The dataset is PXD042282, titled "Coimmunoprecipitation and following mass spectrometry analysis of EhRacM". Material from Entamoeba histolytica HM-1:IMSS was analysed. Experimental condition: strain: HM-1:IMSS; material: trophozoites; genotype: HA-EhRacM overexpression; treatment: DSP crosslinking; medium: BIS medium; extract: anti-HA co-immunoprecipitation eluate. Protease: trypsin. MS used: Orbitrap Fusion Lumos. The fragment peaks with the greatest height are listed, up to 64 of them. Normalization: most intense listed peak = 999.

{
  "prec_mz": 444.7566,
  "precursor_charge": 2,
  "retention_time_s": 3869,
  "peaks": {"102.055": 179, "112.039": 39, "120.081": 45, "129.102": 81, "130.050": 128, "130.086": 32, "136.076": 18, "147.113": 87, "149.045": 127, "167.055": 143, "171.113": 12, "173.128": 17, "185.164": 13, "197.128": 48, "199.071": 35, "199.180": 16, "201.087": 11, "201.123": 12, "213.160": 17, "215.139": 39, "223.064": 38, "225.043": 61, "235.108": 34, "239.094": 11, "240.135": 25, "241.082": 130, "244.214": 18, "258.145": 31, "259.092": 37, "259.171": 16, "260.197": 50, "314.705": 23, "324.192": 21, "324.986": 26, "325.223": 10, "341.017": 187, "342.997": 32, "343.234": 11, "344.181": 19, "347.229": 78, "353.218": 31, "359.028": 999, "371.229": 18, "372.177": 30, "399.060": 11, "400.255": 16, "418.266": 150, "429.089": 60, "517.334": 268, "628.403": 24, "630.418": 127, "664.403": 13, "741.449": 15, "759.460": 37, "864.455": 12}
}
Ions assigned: 147.113 y1 +K, 260.197 y2 +I, 347.229 y3 +S, 418.266 y4 +A, 517.334 y5 +V, 259.171 y5(2+), 630.418 y6 +I, 759.460 y7 +E, 130.050 b1 +(ac)-S, 259.092 b2 +E, 372.177 b3 +I, 129.102 y1-H2O, 130.086 y1-NH3, 400.255 y4-H2O, 201.123 y4-NH3(2+), 741.449 y7-H2O, 371.229 y7-H2O(2+), 241.082 b2-H2O, 102.055 a1, 344.181 a3, 240.135 internal VAS-H2O, 258.145 internal VAS
First choice: (ac)-SEIVASIK
ID confidence: 0.99
Alternatives: n/a
Modifications: acetylation on the N-terminus
Calculated monoisotopic mass: 887.4964 Da
Mass error: +2.5 ppm
Intensity explained: 42%
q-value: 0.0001
Protein match: Proteasome regulatory subunit, putative (EHI_182600, C4LV41)
Taxon: Entamoeba histolytica
Neutral mass: 887.499 Da